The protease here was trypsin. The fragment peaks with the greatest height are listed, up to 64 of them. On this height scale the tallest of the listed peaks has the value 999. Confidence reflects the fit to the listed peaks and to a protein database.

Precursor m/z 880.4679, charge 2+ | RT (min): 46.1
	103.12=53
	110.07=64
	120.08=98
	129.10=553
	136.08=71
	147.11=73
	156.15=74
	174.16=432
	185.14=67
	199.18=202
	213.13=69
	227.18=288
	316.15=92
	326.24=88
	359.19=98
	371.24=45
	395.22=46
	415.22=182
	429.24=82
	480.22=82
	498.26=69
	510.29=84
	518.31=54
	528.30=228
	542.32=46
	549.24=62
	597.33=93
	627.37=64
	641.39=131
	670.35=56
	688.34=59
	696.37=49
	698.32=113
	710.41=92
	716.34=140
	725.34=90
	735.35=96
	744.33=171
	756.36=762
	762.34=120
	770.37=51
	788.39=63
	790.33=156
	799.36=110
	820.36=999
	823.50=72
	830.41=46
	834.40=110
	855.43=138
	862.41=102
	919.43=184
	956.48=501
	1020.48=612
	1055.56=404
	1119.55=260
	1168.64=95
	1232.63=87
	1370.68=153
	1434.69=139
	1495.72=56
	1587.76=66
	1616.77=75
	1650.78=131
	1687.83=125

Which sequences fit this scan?
ILVSDLVTVPQDSAM(+15.99)R
Match probability: 99%

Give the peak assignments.
a2 at 199.18 | b2 at 227.18 | internal-SDL at 316.15 | b3 at 326.24 | internal-LVSD at 415.22 | internal-DLVT at 429.24 | y4 at 480.22 | b5-H2O at 510.29 | b5 at 528.30 | b6 at 641.39 | y7-CH4SO at 756.36 | y7 at 820.36 | y8-CH4SO at 855.43 | y8 at 919.43 | y9-CH4SO at 956.48 | y9 at 1020.48 | y10 at 1119.55 | y11 at 1232.63 | y13-CH4SO at 1370.68 | y13 at 1434.69

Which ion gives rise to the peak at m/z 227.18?
The identity of the m/z 227.18 peak is b2: the first 2 residues (IL), charge 1+.